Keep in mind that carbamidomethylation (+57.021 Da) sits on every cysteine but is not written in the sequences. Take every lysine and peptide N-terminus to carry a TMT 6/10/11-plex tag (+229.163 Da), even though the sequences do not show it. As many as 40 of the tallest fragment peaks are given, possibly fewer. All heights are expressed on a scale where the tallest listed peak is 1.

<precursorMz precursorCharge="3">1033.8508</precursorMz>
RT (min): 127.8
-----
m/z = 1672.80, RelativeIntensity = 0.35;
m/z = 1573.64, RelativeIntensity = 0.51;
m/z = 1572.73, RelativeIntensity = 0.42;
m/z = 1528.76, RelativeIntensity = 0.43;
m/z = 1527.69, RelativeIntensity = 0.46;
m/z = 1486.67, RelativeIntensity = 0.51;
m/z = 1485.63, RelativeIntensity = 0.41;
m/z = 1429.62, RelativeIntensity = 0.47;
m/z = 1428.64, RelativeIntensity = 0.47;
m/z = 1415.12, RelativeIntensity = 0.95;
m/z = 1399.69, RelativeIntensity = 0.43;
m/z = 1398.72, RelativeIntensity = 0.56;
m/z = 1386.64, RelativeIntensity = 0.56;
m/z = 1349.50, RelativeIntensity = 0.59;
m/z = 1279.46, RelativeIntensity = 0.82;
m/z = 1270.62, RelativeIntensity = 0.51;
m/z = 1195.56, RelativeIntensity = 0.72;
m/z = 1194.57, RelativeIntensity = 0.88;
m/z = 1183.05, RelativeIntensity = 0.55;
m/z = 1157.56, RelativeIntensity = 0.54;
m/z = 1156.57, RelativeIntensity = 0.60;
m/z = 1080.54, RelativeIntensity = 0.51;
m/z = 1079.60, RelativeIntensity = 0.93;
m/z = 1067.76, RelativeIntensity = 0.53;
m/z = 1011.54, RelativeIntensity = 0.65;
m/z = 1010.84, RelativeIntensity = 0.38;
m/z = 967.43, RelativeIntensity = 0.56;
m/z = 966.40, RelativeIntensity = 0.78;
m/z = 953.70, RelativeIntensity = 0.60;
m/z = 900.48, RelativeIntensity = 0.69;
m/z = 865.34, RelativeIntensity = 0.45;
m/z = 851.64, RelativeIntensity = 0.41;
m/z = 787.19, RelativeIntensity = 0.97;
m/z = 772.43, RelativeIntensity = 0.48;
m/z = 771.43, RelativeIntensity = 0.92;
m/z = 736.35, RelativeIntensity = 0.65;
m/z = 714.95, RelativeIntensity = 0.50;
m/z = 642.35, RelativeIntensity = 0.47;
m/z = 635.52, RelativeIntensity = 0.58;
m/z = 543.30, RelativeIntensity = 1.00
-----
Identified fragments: 736.35: y6+, 865.34: y7+ +E, 966.40: y8+ +T, 1079.60: y9+ +L, 1194.57: y10+ +D, 1428.64: y12+ +PH, 714.95: y12++, 1485.63: y13+ +G, 1572.73: y14+ +S, 787.19: y14++, 851.64: y15++ +E, 1279.46: y22++, 1386.64: y24++ +VD, 543.30: b3+ +VVD, 642.35: b4+ +V, 771.43: b5+ +E, 900.48: b6+ +E, 1156.57: b8+ +QQ, 1398.72: b10+ +LE, 1527.69: b11+ +E, 953.70: b15++, 1010.84: b16++ +D, 1067.76: b17++ +L, 1183.05: b19++ +TE, 1415.12: b23++, 635.52: y5+ or b9++, 772.43: b5+ iso1, 967.43: y8+ iso1, 1080.54: y9+ iso1, 1157.56: b8+ iso1, 1195.56: y10+ iso1, 1399.69: b10+ iso1, 1429.62: y12+ iso1, 1528.76: b11+ iso1, 1573.64: y14+ iso1
ID: VVDVEEQQLEESGPHDLTETSYLPR - very high
Mods: only the fixed ones
Chemical formula: C131[13C]4H212N33[15N]O49
Theoretical neutral mass: 3098.5247 Da
Precursor mass error: +1.9 ppm
Protein: Breast cancer type 1 susceptibility protein (BRCA1, P38398)
Organism: Homo sapiens
Measured neutral mass: 3098.531 Da
Residues whose order the peaks leave open: V2-D3, L9-E10, P14-H15, T20-L23, P24-R25

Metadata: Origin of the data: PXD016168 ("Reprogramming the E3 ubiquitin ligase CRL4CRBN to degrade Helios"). The sample derives from Homo sapiens. Experimental condition: run type: fraction series; strain: Jurkat; material: cells; health: T-cell acute lymphoblastic leukemia cell line; time: 4 hours; tmt channels: vehicle (DMSO) x3, ALV1 1 µM, ALV2 1 µM; fraction: 6. Peptides were generated by digestion with trypsin. Spectra were recorded on Orbitrap Fusion Lumos using CID fragmentation. Expect fragment mass errors of up to 0.5 m/z.